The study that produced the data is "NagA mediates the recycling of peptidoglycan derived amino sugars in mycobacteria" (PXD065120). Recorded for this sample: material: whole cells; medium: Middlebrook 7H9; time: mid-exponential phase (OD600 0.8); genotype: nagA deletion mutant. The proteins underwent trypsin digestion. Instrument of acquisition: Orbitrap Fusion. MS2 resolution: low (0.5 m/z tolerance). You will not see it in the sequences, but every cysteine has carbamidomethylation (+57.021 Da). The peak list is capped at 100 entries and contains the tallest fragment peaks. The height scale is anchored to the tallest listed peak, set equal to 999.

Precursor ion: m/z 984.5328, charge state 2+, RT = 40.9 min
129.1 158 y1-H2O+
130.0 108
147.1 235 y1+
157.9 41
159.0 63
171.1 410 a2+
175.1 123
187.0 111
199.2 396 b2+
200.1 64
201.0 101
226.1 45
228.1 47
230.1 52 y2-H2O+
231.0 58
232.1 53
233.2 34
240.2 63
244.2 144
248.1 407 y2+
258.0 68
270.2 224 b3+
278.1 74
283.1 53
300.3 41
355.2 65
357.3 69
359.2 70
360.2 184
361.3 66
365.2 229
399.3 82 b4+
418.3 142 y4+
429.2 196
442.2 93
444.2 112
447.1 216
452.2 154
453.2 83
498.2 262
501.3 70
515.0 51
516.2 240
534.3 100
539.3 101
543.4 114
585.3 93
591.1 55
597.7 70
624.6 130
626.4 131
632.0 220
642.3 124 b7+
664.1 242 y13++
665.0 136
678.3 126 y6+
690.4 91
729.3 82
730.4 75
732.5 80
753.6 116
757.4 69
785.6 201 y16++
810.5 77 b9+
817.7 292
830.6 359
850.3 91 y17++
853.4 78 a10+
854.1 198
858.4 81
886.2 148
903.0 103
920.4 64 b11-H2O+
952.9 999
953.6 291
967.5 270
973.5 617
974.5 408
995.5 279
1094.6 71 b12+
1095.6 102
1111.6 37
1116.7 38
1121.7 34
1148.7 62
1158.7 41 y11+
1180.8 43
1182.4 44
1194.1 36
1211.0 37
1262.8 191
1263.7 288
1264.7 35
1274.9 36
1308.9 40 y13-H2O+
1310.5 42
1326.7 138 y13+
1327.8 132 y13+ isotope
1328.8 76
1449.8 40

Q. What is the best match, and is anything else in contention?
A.
* VVAEGGEPAAGRPVLM(+15.99)GITK [99%]

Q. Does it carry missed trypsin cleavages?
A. Zero.

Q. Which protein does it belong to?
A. DNA-directed RNA polymerase subunit beta' (rpoC, A0QS66), residues 1194 to 1213.

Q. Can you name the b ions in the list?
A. b2, b3, b4, b7, b9 and b12.